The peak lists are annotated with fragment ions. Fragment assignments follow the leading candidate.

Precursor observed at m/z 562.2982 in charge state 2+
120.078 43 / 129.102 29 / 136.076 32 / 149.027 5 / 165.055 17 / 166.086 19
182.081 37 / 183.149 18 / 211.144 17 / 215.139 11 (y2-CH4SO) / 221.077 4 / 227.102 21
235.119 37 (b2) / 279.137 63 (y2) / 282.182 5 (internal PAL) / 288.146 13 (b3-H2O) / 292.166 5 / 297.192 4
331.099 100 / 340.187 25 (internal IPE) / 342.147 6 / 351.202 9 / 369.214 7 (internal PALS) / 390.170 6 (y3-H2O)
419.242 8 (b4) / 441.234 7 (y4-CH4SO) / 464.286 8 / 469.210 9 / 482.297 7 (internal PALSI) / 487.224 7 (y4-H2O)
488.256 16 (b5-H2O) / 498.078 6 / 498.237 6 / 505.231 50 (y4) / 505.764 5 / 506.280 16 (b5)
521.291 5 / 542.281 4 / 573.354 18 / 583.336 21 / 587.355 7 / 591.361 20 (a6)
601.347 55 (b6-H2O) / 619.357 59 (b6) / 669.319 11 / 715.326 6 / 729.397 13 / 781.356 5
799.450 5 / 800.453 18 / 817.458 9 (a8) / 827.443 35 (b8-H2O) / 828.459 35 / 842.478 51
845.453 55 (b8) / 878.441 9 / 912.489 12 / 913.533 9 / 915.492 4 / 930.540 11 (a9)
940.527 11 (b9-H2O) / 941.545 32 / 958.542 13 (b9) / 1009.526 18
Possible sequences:
1) HPALSIPELM(+15.99) 99%
Mods: oxidation on M10; Intensity explained: 44%; Bonds covered: 6 of 9; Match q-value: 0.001; Source protein: Glycogen phosphorylase, brain form (PYGB, P11216); Observed mass: 1122.582 Da; Order taken from the database: H1-P2, A3-L4, P7-E8

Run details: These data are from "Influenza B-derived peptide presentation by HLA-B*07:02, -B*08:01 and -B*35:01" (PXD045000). In terms of species, the sample is from Homo sapiens. Experimental condition: strain: C1R.B*35:01; material: B-lymphoblastoid cells; genotype: transfected with HLA-B*35:01; treatment: uninfected; extract: HLA class I peptides immunopurified with W6/32 antibody; fraction: pool 2. No enzymatic digestion preceded the measurement of these peptides. Run on Q Exactive.